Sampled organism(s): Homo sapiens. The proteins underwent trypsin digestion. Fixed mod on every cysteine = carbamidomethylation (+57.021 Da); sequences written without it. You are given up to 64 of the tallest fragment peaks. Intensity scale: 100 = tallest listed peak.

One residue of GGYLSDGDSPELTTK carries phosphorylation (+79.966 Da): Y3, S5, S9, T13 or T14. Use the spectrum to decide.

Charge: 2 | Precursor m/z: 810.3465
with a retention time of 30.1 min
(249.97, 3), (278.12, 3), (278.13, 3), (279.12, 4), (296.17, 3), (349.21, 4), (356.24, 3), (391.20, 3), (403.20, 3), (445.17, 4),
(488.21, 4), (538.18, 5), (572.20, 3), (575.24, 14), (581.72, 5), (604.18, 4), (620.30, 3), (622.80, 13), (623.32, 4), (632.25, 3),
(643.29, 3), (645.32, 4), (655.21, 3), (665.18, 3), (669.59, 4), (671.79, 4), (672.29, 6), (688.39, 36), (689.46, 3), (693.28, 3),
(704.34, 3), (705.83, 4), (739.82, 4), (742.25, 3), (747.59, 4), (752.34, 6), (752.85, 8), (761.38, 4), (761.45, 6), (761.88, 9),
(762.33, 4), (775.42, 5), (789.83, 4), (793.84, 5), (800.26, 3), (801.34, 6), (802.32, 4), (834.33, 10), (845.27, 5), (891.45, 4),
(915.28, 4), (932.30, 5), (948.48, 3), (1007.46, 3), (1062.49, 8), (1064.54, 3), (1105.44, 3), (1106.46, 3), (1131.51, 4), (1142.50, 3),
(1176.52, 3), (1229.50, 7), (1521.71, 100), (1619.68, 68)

Fits S5, not Y3: b3 at 278.12, y12^2+ at 671.79 and y11 at 1229.50. With the modification on S5 there is a fit to y7 at 775.42, b8 at 845.27 and y10 at 1062.49; with it on S9 there is not. Take y6 at 688.39, y7 at 775.42 and y10 at 1062.49: this evidence fits S5 and not T13. Position of the modification: S5. Written out: GGYLS[Phospho]DGDSPELTTK.

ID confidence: 99%
Interpreted peaks: y3 349.21, y6 688.39, y7 775.42, y10 1062.49, y11 1229.50, y12^2+ 671.79, b3 278.12, b4 391.20, b8 845.27, b9 932.30, y11-H3PO4 1131.51, y12-H3PO4^2+ 622.80, y13-H3PO4^2+ 704.34, b6-H3PO4 575.24, b6-H2O 655.21, b9-H3PO4 834.33, precursor-H2O^2+ 801.34, precursor 1619.68, y12^2+ 13C 672.29